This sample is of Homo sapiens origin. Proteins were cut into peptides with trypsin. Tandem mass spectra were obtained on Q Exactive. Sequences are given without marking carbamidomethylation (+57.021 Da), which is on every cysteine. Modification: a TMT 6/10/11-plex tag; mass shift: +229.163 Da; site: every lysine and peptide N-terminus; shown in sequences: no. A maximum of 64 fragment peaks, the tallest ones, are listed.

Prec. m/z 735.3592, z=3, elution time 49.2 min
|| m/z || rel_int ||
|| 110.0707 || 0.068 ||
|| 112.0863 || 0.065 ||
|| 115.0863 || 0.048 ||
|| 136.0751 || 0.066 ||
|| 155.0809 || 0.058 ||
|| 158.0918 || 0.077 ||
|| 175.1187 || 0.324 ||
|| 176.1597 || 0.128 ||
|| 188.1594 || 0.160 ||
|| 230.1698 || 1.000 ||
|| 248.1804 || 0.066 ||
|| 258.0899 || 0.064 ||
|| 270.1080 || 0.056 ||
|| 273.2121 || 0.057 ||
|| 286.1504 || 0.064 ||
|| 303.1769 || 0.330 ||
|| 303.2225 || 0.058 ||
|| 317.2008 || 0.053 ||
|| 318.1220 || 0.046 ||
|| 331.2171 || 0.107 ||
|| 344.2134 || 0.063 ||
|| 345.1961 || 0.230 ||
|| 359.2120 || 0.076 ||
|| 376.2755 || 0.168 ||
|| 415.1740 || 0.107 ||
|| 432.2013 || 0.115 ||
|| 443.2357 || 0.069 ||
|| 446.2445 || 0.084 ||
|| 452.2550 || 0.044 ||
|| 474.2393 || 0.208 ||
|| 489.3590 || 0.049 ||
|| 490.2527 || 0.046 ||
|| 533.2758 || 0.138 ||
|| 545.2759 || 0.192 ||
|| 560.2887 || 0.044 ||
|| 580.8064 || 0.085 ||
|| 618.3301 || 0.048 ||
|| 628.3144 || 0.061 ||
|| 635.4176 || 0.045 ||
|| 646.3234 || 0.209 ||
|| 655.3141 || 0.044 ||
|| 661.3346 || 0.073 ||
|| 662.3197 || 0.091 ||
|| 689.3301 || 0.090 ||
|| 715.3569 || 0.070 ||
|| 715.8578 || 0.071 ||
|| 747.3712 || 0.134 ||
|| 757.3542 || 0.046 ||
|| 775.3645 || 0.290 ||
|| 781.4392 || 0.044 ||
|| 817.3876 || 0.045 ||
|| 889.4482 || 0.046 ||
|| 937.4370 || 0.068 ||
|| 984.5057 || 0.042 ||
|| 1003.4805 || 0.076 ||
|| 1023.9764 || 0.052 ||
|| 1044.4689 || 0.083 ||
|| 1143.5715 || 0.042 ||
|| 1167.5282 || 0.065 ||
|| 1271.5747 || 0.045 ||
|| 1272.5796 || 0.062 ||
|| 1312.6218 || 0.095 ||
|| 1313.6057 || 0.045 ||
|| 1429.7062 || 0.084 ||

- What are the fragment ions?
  {"y1": 175.1187, "y3": 432.2013, "y5++": 452.2550, "y7++": 580.8064, "y10": 1429.7062, "y10++": 715.3569, "b1": 345.1961, "b2": 474.2393, "b3": 545.2759, "b4": 646.3234, "b5": 775.3645, "b8": 1044.4689, "y1-NH3": 158.0918, "y2-NH3": 318.1220, "y3-NH3": 415.1740, "y7-NH3": 1143.5715, "b4-H2O": 628.3144, "b5-H2O": 757.3542, "a1": 317.2008, "a2": 446.2445, "a4": 618.3301, "a5": 747.3712, "int PGD": 270.1080, "immonium R-NH3": 112.0863, "tag ion": 230.1698, "y10++ M+1": 715.8578}

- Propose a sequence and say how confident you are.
  #1 DEATEPGDQENKPCR | firm, 99%

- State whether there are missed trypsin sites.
  None were missed.

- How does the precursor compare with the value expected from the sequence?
  A theoretical m/z of 735.3600 puts the error at -1.1 ppm.

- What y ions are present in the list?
  y1, y3, y5, y7 and y10.

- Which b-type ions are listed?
  b1, b2, b3, b4, b5 and b8.